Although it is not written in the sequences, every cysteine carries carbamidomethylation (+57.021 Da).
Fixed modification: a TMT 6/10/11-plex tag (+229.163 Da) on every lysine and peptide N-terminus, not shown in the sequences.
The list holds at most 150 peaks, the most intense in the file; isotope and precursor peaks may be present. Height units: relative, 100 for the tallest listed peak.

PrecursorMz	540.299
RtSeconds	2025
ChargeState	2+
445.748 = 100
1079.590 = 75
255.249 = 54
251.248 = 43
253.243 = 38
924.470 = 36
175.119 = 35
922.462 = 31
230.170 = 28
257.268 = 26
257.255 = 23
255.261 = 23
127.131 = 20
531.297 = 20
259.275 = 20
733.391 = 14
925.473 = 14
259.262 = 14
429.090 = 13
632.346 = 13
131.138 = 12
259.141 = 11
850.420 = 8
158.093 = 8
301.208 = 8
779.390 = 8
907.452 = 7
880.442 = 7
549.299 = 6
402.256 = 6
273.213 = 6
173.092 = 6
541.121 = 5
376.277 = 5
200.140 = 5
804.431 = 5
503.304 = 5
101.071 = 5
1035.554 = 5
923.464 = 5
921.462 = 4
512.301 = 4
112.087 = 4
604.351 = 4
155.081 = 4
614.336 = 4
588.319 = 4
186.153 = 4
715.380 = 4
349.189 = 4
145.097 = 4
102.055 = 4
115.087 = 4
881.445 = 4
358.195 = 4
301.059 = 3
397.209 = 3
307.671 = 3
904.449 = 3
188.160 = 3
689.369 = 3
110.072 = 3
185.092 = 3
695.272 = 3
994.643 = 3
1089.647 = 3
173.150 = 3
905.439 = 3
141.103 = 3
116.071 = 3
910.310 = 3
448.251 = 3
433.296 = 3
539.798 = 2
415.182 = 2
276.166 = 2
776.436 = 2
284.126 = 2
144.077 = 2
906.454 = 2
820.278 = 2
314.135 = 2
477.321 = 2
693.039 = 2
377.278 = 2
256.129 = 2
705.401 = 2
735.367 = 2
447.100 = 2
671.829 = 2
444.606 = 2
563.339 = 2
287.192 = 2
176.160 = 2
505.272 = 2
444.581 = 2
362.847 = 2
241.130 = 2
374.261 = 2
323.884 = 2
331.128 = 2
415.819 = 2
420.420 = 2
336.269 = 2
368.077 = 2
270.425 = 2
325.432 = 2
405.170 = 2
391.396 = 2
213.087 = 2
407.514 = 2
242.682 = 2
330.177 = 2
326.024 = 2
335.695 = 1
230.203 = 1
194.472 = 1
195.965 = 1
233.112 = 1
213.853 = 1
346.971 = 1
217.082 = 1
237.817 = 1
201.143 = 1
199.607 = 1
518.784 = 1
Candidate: ATETTATR
Match confidence: 0.99
Could also be: none close
Calculated mass: 1078.5821 Da | Intensity explained: 32% | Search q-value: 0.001 | Protein: Clathrin interactor 1a (A0A3Q2CV49) | Position in protein: 270-277 | Protein's organism: Cyprinodon variegatus | Observed mass: 1078.583 Da | Peptide ends: one end was not made by the enzyme | Stretches of unproven order: none
Annotation: 175.12 (y1+), 276.17 (y2+), 448.25 (y4+), 549.30 (y5+), 779.39 (y7+), 301.21 (b1+), 402.26 (b2+), 531.30 (b3+), 632.35 (b4+), 733.39 (b5+), 804.43 (b6+), 158.09 (y1-NH3+), 259.14 (y2-NH3+), 330.18 (y3-NH3+), 614.34 (b4-H2O+), 715.38 (b5-H2O+), 273.21 (a1+), 374.26 (a2+), 503.30 (a3+), 604.35 (a4+), 705.40 (a5+), 776.44 (a6+), 1079.59 (prec+), 102.06 (imm. E), 112.09 (imm. R-NH3), 230.17 (tag ion), 127.13 (reporter), 131.14 (reporter)

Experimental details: Species of origin: Cyprinodon variegatus. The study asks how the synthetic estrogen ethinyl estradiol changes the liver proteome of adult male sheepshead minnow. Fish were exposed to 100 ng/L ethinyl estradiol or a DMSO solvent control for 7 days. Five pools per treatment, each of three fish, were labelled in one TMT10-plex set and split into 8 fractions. Sample conditions: run type: fraction series; material: liver; sex: male; TMT mix: 5 ethinyl estradiol 100 ng/L pools and 5 solvent control (DMSO) pools; time: 7 days exposure. The proteins underwent trypsin digestion. Instrument of acquisition: LTQ Orbitrap Elite.